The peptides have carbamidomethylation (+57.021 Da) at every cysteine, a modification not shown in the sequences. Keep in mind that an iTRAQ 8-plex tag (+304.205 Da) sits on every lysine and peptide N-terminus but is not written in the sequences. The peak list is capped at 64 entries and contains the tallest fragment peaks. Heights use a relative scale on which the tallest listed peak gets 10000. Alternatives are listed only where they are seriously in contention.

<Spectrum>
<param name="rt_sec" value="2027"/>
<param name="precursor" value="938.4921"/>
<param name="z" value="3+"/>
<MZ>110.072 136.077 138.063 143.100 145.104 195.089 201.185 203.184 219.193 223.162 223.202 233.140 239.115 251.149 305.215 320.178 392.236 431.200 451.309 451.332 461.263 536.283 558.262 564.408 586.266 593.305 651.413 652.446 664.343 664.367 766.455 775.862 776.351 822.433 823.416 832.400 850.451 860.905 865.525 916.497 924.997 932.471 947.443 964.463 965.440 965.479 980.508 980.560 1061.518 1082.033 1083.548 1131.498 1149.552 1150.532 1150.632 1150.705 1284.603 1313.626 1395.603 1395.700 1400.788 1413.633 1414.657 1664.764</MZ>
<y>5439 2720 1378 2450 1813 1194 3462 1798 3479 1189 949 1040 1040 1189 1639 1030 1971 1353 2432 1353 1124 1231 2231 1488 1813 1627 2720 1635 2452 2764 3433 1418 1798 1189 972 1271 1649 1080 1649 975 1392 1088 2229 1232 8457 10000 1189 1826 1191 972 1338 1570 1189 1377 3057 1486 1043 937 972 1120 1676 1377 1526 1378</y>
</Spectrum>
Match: SSNAWDPSYTHIGIDVN(+0.98)SIK (highly likely, 95%)
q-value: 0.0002; Protein: Lectin (Ahy_B09g098987, A0A444XSL0); Protein's organism: Arachis hypogaea; Observed mass: 2812.454 Da; Residues whose order the peaks leave open: S1-A4, P7-S8, Y9-T10
Marked peaks: 451.309 y1; 564.408 y2; 766.455 y4; 865.525 y5; 980.560 y6; 1400.788 y10; 924.997 y14^2+; 664.367 b4; 850.451 b5; 965.479 b6; 1149.552 b8; 1413.633 b10; 775.862 b11^2+; 832.400 b12^2+; 860.905 b13^2+; 1082.033 b17^2+; 916.497 y14-NH3^2+; 461.263 b2-H2O; 947.443 b6-H2O; 823.416 b12-H2O^2+; 932.471 precursor-H2O^3+; 239.115 int(TH); 251.149 int(HI); 110.072 H immonium; 136.077 Y immonium; 305.215 cleaved tag

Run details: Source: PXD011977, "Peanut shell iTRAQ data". Sample from Arachis hypogaea. Recorded for this sample: run type: fraction series; material: shell; extract: high-pH reversed-phase peptide fraction; itraq channels: mixed treatment conditions. The digesting enzyme was trypsin. The experiment used TripleTOF 5600 as its mass spectrometer.